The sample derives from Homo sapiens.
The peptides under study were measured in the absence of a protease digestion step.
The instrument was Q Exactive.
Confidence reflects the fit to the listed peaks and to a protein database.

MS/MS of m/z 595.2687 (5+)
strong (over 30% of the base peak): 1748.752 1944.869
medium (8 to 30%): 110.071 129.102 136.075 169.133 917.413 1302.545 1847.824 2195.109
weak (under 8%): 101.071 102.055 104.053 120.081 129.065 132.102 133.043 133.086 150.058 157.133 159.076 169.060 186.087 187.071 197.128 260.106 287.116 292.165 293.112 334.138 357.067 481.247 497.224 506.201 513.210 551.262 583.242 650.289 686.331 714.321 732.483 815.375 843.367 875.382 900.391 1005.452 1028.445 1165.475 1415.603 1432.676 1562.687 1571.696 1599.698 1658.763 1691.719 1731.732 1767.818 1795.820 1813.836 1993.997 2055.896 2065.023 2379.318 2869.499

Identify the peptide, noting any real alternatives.
- YKVC(+57.02)YEGQPVGEFIHC(+57.02)LQNHPEHM - confident, 99%

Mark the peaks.
y16 = 1944.87; y14 = 1748.75; y15 = 1847.82; internal PV-CO = 169.13; immonium Y = 136.08; y10 = 1302.55; immonium H = 110.07; y4 = 513.21; immonium F = 120.08; y12 = 1562.69; y17-NH3 = 2055.90; internal PV = 197.13; b7 = 900.39; b6 = 843.37; y2 = 287.12; internal EG-CO = 159.08; b8 = 1028.45; b2 = 292.17; immonium E = 102.06; internal GQ = 186.09; immonium Q = 101.07; internal EG = 187.07; b4 = 551.26; b5 = 714.32; y14-NH3 = 1731.73; a5 = 686.33; y9 = 1165.48; y13 = 1691.72; immonium M = 104.05; internal YE = 293.11; y1 = 150.06; internal EG-H2O = 169.06; immonium C(cam) = 133.04; internal GEF = 334.14; internal VC(+57.02) = 260.11; y8 = 1005.45; a6 = 815.38; y9²⁺ = 583.24

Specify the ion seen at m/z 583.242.
m/z 583.242 is assigned as y9²⁺, that is, the last 9 residues (CLQNHPEHM), charge 2+.

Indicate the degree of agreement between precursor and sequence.
The computed m/z is 595.2714; the error is therefore -4.5 ppm.